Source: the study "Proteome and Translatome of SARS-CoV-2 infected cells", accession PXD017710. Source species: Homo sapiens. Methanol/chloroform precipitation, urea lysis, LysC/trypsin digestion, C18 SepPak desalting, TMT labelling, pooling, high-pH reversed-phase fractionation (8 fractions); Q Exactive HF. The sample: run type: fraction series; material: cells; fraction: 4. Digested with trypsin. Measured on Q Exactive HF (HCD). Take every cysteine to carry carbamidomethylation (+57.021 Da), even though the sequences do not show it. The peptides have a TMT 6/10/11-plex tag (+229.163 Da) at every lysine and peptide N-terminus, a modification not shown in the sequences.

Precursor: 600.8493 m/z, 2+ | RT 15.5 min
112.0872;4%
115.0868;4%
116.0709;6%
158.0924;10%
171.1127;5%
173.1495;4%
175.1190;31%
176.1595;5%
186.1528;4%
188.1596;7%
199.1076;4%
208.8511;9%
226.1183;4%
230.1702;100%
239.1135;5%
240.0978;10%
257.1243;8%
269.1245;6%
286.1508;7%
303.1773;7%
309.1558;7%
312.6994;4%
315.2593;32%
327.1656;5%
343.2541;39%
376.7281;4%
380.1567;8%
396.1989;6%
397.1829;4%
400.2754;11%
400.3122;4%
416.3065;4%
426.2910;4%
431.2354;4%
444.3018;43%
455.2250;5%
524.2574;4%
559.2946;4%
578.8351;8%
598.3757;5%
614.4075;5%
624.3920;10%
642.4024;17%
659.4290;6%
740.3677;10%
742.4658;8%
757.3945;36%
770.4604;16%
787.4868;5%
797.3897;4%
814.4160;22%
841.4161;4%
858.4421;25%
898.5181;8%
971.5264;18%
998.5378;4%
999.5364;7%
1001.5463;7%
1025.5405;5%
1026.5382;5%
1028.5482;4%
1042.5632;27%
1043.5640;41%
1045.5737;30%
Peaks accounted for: 112.0872 -> immonium R-NH3, 158.0924 -> y1-NH3, 171.1127 -> int TP-CO, 175.1190 -> y1, 199.1076 -> int TP, 230.1702 -> whole tag, 257.1243 -> int QQ, 286.1508 -> y2-NH3, 303.1773 -> y2, 309.1558 -> int PTQ-H2O, 315.2593 -> a1, 327.1656 -> int PTQ, 343.2541 -> b1, 416.3065 -> a2, 426.2910 -> b2-H2O, 431.2354 -> y3, 444.3018 -> b2, 455.2250 -> int PTQQ, 559.2946 -> y4, 614.4075 -> a4, 624.3920 -> b4-H2O, 642.4024 -> b4, 740.3677 -> y6-NH3, 742.4658 -> a5, 757.3945 -> y6, 770.4604 -> b5, 841.4161 -> y7-NH3, 858.4421 -> y7, 898.5181 -> b6
Candidate: ITPTQQQR
Reliability: firm, 99%
Modifications: only the fixed ones | Molecular formula: C48[13C]4H90N15[15N]O16 | Monoisotopic mass: 1199.6825 Da | Mass error: +1.3 ppm | Matched intensity: 60% | Cleavages seen: 6 of 7 | From protein: Toll-interacting protein (TOLLIP, Q9H0E2) | Location: 24-31 | Organism: Homo sapiens | Measured neutral mass: 1199.684 Da | Order taken from the database: P3-T4